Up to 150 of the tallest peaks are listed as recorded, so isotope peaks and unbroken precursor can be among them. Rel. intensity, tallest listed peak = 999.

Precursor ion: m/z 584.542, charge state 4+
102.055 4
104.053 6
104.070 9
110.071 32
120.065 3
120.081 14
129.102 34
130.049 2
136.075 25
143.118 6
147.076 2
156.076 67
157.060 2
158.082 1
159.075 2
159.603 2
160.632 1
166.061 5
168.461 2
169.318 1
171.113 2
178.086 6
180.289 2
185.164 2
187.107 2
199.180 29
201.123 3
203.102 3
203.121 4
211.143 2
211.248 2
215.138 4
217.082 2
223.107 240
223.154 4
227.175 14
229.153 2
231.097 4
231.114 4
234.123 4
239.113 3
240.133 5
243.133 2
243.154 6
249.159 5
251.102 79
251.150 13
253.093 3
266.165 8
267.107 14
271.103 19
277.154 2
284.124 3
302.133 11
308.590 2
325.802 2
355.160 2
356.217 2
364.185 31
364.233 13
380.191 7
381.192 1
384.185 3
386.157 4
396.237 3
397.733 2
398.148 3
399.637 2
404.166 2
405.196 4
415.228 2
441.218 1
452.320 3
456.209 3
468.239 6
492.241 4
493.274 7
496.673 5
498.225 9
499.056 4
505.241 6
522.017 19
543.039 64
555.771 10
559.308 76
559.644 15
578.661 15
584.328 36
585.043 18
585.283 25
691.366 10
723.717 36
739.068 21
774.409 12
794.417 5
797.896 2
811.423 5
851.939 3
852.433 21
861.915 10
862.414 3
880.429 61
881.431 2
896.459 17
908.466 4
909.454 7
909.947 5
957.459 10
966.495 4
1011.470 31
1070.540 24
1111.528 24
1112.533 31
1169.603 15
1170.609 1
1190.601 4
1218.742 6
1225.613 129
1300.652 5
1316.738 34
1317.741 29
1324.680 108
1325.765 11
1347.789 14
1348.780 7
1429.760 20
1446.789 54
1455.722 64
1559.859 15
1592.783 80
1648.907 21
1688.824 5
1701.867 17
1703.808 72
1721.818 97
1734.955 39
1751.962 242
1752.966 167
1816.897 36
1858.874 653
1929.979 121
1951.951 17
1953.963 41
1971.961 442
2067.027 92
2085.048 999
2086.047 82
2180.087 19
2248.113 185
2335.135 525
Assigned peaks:
156.08 → y(1) +H
271.10 → y(2) +D
384.19 → y(3) +I
498.23 → y(4) +N
896.46 → y(7) +RIE
1112.53 → y(9) +TD
1225.61 → y(10) +I
1455.72 → y(12) +MV
1592.78 → y(13) +H
1721.82 → y(14) +E
1858.87 → y(15) +H
1971.96 → y(16) +I
2085.05 → y(17) +L
522.02 → y(17)++++
2248.11 → y(18) +Y
251.10 → b(2) +SY
364.19 → b(3) +L
880.43 → b(7)
1011.47 → b(8) +M
555.77 → b(9)++ +V
1324.68 → b(11) +IT
1951.95 → b(16)
2180.09 → b(18) +ID
253.09 → y(2)-H2O
1703.81 → y(14)-H2O
1953.96 → y(16)-H2O
2067.03 → y(17)-H2O
223.11 → a(2)
852.43 → a(7)
2335.14 → parent
199.18 → int. LI-CO
203.12 → int. MV-CO
215.14 → int. IT
217.08 → int. TD
223.15 → int. IH-CO
227.18 → int. LI
231.11 → int. MV
239.11 → int. HE-CO
243.13 → int. IE
249.16 → int. YL-CO
251.15 → int. IH
267.11 → int. HE
277.15 → int. YL
364.23 → int. LIH
380.19 → int. IHE
386.16 → int. HEH-H2O
398.15 → int. EHM
404.17 → int. HEH
493.27 → int. LIHE
102.06 → imm E
104.05 → imm M
110.07 → imm H
136.08 → imm Y
381.19 → int. IHE 13C
881.43 → b(7) 13C
2086.05 → y(17) 13C
Ranked matches:
#1 SYLIHEHMVITDRIENIDH	very high
Theoretical neutral mass: 2334.1427 Da
Organism: Bos taurus
Measured neutral mass: 2334.139 Da
Order taken from the database: R13-E15

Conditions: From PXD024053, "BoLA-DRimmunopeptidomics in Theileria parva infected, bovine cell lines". Organism(s): Bos taurus. The experiment did not involve protease digestion of the sample.